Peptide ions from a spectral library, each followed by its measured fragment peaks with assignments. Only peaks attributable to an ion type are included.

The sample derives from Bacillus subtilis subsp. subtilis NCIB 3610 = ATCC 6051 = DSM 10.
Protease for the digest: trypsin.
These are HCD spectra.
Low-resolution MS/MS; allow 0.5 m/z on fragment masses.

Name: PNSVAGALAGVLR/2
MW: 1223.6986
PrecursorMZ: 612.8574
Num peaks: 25
212.2 340 b2
281.2 215 b3-H2O
288.3 30 y2
299.2 363 b3
370.2 123 a4 or y3-NH3
380.3 134 b4-H2O
398.1 86 b4
427.4 32 y4-NH3
441.3 63 a5
444.3 89 y4
451.2 37 b5-H2O
469.3 49 b5
515.3 137 y5
628.4 164 y6
699.4 105 y7
756.4 627 y8
757.6 129 y8 13C
827.5 999 y9
828.5 232 y9 13C
926.6 201 y10
927.7 59 y10 13C
1013.6 407 y11
1014.7 163 y11 13C
1127.6 190 y12
1128.7 100 y12 13C
ID confidence: 99%

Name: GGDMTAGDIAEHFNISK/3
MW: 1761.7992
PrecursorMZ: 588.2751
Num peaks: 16
230.1 999 b3
234.1 484 y2
329.2 151 y3-H2O
373.1 126 y6(2+)
434.8 142 y12(3+)
461.2 166 y4
473.2 160 y8(2+)
529.9 268 y9(2+)
608.3 295 y5
616.0 654 y11(2+)
651.4 845 y12(2+)
702.0 748 y13(2+)
745.3 339 y6
874.3 176 y7
945.4 472 y8
946.5 157 y8 13C
ID confidence: 99%

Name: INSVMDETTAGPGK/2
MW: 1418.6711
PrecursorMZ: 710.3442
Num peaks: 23
204.2 95 y2
211.1 236 b2-NH3
228.1 972 b2
283.1 258 y3-H2O
297.2 641 b3-H2O
301.2 707 y3
315.3 451 b3
340.3 103 y4-H2O
341.2 244 y4-NH3
358.1 920 y4
429.2 453 y5
530.3 269 y6
631.2 235 y7
701.4 114 prec-H2O(2+)
760.2 240 y8
875.4 412 y9
1006.4 999 y10
1007.4 252 y10 13C
1105.5 178 y11
1106.5 98 y11 13C
1174.5 99 y12-H2O
1192.6 533 y12
1193.7 137 y12 13C
ID confidence: 99%

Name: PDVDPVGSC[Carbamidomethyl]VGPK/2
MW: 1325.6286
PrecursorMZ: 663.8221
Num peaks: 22
213.1 925 b2
244.2 98 y2
301.2 197 y3
312.1 278 b3
400.2 107 y4
410.1 30 b4-NH3
427.1 632 b4
428.2 58 b4 13C
450.8 68 y9(2+)
524.1 51 b5
560.2 73 y5
647.4 63 y6
704.2 309 y7
705.3 72 y7 13C
803.3 98 y8
882.3 48 y9-H2O
900.4 999 y9
901.5 332 y9 13C
1015.4 275 y10
1016.5 108 y10 13C
1114.5 93 y11
1115.4 52 y11 13C
ID confidence: 99%